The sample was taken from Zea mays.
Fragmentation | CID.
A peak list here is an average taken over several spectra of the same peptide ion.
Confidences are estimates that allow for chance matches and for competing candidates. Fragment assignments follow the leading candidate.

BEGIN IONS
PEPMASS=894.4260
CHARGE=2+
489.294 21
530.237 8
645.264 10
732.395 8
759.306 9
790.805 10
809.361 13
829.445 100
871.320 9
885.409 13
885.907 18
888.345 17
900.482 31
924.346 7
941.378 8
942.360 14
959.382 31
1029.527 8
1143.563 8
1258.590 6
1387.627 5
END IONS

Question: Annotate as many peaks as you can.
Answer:
| m/z | ion |
|---|---|
| 489.294 | y4 |
| 530.237 | b5 |
| 645.264 | b6 |
| 732.395 | y6 |
| 759.306 | b7 |
| 809.361 | y14²⁺ |
| 829.445 | y7 |
| 871.320 | b8-NH3 |
| 885.409 | p-H2O²⁺ |
| 885.907 | p-NH3²⁺ |
| 888.345 | b8 |
| 900.482 | y8 |
| 941.378 | b9-H2O |
| 942.360 | b9-NH3 |
| 959.382 | b9 |
| 1029.527 | y9 |
| 1143.563 | y10 |
| 1258.590 | y11 |
| 1387.627 | y12 |

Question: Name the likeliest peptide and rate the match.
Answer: GITEEDNEAPGWTQLK
Estimated probability: 0.99

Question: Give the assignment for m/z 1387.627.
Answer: Identity of m/z 1387.627: y12 - the last 12 residues (EDNEAPGWTQLK), charge 1+.